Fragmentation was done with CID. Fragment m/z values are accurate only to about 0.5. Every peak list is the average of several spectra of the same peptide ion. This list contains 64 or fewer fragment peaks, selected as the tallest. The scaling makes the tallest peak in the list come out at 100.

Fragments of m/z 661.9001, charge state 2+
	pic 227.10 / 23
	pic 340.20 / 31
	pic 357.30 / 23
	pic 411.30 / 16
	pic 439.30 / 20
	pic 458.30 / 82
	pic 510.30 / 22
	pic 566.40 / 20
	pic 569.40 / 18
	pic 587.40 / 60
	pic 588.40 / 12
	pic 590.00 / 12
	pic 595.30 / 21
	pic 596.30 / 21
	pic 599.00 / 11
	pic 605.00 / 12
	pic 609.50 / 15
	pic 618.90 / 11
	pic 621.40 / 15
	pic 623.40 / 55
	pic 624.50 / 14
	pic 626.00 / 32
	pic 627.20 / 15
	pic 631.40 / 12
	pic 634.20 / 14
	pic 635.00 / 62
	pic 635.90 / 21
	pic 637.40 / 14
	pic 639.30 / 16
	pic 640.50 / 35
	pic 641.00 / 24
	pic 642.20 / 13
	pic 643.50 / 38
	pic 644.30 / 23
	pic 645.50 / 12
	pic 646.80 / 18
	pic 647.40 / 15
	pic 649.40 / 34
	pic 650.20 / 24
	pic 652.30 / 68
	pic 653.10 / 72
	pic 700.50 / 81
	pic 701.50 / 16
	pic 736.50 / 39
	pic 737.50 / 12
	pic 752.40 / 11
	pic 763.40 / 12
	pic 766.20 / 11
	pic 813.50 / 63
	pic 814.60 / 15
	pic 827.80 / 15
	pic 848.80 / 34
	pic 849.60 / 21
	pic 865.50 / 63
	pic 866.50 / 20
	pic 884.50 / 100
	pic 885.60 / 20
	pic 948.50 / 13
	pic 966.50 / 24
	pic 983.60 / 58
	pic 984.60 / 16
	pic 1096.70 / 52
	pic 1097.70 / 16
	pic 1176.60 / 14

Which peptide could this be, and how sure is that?
PEIVALLETPIK, 99%

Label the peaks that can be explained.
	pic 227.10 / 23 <b2>
	pic 340.20 / 31 <b3>
	pic 357.30 / 23 <y3>
	pic 411.30 / 16 <a4>
	pic 439.30 / 20 <b4>
	pic 458.30 / 82 <y4>
	pic 510.30 / 22 <b5>
	pic 566.40 / 20 <?>
	pic 569.40 / 18 <?>
	pic 587.40 / 60 <y5>
	pic 588.40 / 12 <y5 13C>
	pic 590.00 / 12 <?>
	pic 595.30 / 21 <?>
	pic 596.30 / 21 <?>
	pic 599.00 / 11 <?>
	pic 605.00 / 12 <?>
	pic 609.50 / 15 <?>
	pic 618.90 / 11 <?>
	pic 621.40 / 15 <?>
	pic 623.40 / 55 <b6>
	pic 624.50 / 14 <b6 13C>
	pic 626.00 / 32 <?>
	pic 627.20 / 15 <?>
	pic 631.40 / 12 <?>
	pic 634.20 / 14 <?>
	pic 635.00 / 62 <?>
	pic 635.90 / 21 <?>
	pic 637.40 / 14 <?>
	pic 639.30 / 16 <?>
	pic 640.50 / 35 <?>
	pic 641.00 / 24 <?>
	pic 642.20 / 13 <?>
	pic 643.50 / 38 <?>
	pic 644.30 / 23 <?>
	pic 645.50 / 12 <?>
	pic 646.80 / 18 <?>
	pic 647.40 / 15 <?>
	pic 649.40 / 34 <?>
	pic 650.20 / 24 <?>
	pic 652.30 / 68 <?>
	pic 653.10 / 72 <precursor-H2O(2+)>
	pic 700.50 / 81 <y6>
	pic 701.50 / 16 <y6 13C>
	pic 736.50 / 39 <b7>
	pic 737.50 / 12 <b7 13C>
	pic 752.40 / 11 <?>
	pic 763.40 / 12 <?>
	pic 766.20 / 11 <?>
	pic 813.50 / 63 <y7>
	pic 814.60 / 15 <y7 13C>
	pic 827.80 / 15 <?>
	pic 848.80 / 34 <?>
	pic 849.60 / 21 <?>
	pic 865.50 / 63 <b8>
	pic 866.50 / 20 <?>
	pic 884.50 / 100 <y8>
	pic 885.60 / 20 <y8 13C>
	pic 948.50 / 13 <b9-H2O>
	pic 966.50 / 24 <b9>
	pic 983.60 / 58 <y9>
	pic 984.60 / 16 <y9 13C>
	pic 1096.70 / 52 <y10>
	pic 1097.70 / 16 <y10 13C>
	pic 1176.60 / 14 <b11>